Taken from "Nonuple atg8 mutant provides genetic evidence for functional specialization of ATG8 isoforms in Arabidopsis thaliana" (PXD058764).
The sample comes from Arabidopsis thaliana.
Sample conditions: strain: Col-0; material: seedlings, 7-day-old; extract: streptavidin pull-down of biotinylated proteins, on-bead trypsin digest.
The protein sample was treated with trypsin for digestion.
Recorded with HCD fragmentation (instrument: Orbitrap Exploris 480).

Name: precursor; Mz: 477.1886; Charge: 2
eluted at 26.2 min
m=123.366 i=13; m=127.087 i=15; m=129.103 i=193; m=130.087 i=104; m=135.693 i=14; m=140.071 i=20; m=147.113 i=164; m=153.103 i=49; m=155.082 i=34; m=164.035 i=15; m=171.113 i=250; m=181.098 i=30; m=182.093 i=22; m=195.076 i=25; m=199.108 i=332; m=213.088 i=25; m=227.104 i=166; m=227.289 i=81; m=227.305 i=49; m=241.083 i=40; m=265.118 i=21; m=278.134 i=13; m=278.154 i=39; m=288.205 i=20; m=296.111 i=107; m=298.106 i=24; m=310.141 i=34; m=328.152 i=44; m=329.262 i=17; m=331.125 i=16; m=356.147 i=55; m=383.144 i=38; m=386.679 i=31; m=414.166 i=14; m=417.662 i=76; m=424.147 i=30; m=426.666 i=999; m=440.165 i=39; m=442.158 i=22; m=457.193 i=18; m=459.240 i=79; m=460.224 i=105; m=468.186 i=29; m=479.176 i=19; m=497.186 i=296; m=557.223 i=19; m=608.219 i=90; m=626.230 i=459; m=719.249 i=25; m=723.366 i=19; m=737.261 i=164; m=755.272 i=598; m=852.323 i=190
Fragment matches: {"y1 +K": 147.11, "y2 +C(+45.99)": 296.11, "y3 +S": 383.14, "y4 +G": 440.17, "y5 +G": 497.19, "y6 +E": 626.23, "y7 +E": 755.27, "y8 +P": 852.32, "y8 2+": 426.67, "b2 +TP": 199.11, "b3 +E": 328.15, "b4 +E": 457.19, "y1-H2O": 129.10, "y1-NH3": 130.09, "y5-H2O": 479.18, "y6-H2O": 608.22, "y7-H2O": 737.26, "y8-H2O 2+": 417.66, "b2-H2O": 181.10, "b3-H2O": 310.14, "a2": 171.11, "precursor-H2O 2+": 468.19, "int(PE)": 227.10, "int(EGGS)": 331.13, "int(PEE)": 356.15, "int(PEEGGS)": 557.22}
Best match: TPEEGGSC(+45.99)K (99%)
Modified residues: methylthio (MMTS) blocking on C8; Elemental formula: C36H60N10O16S2; Precursor mass error: -0.4 ppm; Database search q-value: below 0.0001; Measured neutral mass: 952.363 Da; Stretches of unproven order: none